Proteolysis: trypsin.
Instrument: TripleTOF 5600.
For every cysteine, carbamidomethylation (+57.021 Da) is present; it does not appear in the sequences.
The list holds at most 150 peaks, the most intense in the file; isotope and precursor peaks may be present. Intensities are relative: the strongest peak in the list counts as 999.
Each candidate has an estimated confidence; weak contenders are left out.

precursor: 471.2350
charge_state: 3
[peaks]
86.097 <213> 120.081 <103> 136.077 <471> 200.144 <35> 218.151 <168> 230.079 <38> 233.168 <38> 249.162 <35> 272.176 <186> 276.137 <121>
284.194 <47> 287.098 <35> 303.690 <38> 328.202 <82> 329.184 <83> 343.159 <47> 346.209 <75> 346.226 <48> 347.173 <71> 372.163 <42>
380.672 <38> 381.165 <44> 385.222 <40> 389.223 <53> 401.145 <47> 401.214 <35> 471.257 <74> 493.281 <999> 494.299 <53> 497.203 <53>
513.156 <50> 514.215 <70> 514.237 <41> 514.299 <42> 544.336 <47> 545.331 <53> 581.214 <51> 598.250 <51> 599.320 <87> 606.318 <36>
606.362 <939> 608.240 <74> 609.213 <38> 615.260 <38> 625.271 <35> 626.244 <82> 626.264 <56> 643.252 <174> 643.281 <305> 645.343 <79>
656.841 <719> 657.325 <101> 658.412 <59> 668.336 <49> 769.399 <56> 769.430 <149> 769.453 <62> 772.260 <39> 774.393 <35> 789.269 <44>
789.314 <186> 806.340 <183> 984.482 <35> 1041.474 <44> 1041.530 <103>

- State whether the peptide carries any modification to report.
  Nope.

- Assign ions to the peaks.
  218.151 y2 +AK | 346.209 y3 +Q | 493.281 y4 +F | 606.362 y5 +L | 303.690 y5++ | 769.430 y6 +Y | 385.222 y6++ | 343.159 b3 +LND | 514.237 b5 +GN | 643.281 b6 +E | 806.340 b7 +Y | 328.202 y3-H2O | 329.184 y3-NH3 | 497.203 b5-NH3 | 625.271 b6-H2O | 626.244 b6-NH3 | 789.314 b7-NH3 | 200.144 a2 | 230.079 int ND | 276.137 int FQ | 287.098 int NDG | 347.173 int FQA | 389.223 int LFQ | 401.145 int NDGN | 86.097 imm(L/I) | 120.081 imm(F) | 136.077 imm(Y)

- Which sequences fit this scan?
    LNDGNEYLFQAK, firm, 99%